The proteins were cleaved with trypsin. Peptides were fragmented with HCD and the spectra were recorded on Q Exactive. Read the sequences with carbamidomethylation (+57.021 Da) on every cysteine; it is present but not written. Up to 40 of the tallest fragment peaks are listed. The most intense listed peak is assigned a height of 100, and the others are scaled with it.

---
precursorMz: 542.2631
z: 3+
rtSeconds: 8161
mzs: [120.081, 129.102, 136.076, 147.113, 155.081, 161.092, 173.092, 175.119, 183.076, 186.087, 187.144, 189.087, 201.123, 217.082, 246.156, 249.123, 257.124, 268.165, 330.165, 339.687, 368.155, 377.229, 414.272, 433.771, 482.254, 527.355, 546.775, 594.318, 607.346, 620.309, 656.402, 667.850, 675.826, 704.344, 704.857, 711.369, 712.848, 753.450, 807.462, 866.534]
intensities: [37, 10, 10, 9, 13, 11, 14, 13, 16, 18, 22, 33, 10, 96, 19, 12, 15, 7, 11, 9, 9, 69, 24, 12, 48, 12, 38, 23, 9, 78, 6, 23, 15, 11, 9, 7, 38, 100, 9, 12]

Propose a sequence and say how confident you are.
* EAGQFEGLDRFEAR [almost certain, 99%]

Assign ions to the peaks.
120.081 (imm F), 173.092 (a2), 175.119 (y1), 183.076 (b2-H2O), 246.156 (y2), 257.124 (int AGQ), 339.687 (y5++), 368.155 (b4-H2O), 482.254 (y8++), 546.775 (y9++), 620.309 (y10++), 675.826 (y11-NH3++), 712.848 (y12++)
Another precursor seems to contribute: SELPELPAVK, charge 2, m/z 541.81; its peaks: 147.113 (y1), 217.082 (b2), 330.165 (b3), 414.272 (y4), 527.355 (y5), 656.402 (y6), 753.450 (y7), 866.534 (y8)